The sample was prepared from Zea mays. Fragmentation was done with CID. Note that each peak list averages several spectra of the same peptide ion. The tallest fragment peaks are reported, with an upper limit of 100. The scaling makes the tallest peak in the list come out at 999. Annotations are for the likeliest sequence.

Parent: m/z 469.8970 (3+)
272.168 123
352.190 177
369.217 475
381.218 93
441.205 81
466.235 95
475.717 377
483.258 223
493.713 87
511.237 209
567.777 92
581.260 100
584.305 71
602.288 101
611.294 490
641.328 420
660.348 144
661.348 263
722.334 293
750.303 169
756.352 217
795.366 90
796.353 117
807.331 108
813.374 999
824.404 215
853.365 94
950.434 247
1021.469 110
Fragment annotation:
272.168  y2
352.190  y3-NH3
369.217  y3
466.235  y4-NH3
475.717  y9(2+)
483.258  y4
511.237  y10(2+)
567.777  y11(2+)
584.305  y5
602.288  y12-H2O(2+)
611.294  y12(2+)
641.328  y6
756.352  y7
795.366  y8-H2O
796.353  y8-NH3
813.374  y8
950.434  y9
1021.469  y10
Peptide candidates:
1. WSLAHGDGTNPPR, 99%
PTMs: none; Matched intensity: 74%; Backbone bonds with an ion: 11 of 12; Residues the ladder does not order: P12-R13